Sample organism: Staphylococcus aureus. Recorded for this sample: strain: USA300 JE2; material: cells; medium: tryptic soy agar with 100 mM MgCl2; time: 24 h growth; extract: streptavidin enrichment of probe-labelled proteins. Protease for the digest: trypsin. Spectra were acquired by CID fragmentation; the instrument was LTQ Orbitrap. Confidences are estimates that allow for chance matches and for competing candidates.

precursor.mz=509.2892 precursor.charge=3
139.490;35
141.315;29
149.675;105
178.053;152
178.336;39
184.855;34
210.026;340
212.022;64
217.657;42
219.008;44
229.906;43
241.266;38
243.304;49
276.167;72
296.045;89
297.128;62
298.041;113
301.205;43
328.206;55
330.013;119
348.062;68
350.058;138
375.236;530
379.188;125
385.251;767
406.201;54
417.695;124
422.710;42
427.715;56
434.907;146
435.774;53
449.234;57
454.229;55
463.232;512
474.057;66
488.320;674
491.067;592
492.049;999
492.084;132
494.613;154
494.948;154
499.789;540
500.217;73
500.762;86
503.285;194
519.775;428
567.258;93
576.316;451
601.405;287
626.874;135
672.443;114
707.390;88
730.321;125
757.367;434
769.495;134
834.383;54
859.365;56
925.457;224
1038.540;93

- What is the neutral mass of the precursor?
  1524.846 Da, the result of (m/z minus 1.00728) times 3.

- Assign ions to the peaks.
  276.167 y2, 375.236 y3, 488.320 y4, 601.405 y5, 301.205 y5(2+), 672.443 y6, 769.495 y7, 385.251 y7(2+), 435.774 y8(2+), 626.874 y11(2+), 757.367 b6, 379.188 b6(2+), 427.715 b7(2+), 925.457 b8, 463.232 b8(2+), 1038.540 b9, 519.775 b9(2+), 576.316 b10(2+), 454.229 b8-18(2+), 503.285 precursor-18(3+)

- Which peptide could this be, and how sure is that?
    LC[Carbamidomethyl]RPETPAIIVTR [near certain]

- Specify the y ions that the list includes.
  y2, y3, y4, y5, y6, y7, y8 and y11.

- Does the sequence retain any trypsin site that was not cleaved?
  Zero.

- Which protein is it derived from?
  HPr kinase/phosphorylase (hprK, P60700), residues 76 to 88.